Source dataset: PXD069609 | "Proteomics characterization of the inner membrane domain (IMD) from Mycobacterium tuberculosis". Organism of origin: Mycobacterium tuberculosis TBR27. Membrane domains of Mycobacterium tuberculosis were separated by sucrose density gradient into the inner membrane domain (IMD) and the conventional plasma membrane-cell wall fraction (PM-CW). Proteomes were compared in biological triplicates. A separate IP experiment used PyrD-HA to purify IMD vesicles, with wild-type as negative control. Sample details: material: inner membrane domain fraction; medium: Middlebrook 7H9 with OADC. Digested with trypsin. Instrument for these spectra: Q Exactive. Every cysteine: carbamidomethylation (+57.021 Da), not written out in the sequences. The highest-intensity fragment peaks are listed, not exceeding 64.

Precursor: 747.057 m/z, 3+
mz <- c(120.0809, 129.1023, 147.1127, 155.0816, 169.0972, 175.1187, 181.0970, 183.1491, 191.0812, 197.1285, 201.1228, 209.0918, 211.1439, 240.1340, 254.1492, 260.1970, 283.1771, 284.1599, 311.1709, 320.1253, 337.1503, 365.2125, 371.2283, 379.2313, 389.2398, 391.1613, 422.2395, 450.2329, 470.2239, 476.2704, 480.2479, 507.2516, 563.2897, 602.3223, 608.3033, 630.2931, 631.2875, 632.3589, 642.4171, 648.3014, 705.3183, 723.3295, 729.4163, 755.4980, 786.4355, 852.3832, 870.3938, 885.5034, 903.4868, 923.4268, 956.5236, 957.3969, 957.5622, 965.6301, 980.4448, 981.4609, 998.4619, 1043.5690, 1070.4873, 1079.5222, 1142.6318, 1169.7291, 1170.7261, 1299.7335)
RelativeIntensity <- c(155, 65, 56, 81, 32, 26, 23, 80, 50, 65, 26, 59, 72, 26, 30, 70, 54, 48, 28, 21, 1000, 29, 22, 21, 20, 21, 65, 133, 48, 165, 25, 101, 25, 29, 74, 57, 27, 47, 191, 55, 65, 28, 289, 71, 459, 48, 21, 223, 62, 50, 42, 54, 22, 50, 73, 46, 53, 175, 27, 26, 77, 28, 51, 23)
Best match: (pyro)-QPQLGTDFAGVVSAVGPGVSELK (very high, 99%)
Modifications: cyclisation to pyroglutamate on the N-terminus
Monoisotopic mass: 2238.1532 Da
Cleavages seen: 18 of 22
Protein's organism: Mycobacterium tuberculosis
Annotated peaks: y1 (147.11) | y2 (260.20) | y3 (389.24) | y4 (476.27) | y6 (632.36) | y7 (729.42) | y7^2 (365.21) | y8 (786.44) | y9 (885.50) | y11 (1043.57) | y12 (1142.63) | b2 (209.09) | b3 (337.15) | b4 (450.23) | b5 (507.25) | b6 (608.30) | b7 (723.33) | b8 (870.39) | b10 (998.46) | y1-H2O (129.10) | y3-H2O (371.23) | b2-H2O (191.08) | b3-NH3 (320.13) | b7-H2O (705.32) | b8-H2O (852.38) | b9-H2O (923.43) | b10-H2O (980.44) | b11-H2O (1079.52) | a2 (181.10) | a4 (422.24) | internal GP (155.08) | internal VGP (254.15) | internal VGPG (311.17) | internal DFAG (391.16) | internal PGVSE (470.22) | F immonium (120.08) | b10-H2O isotope (981.46)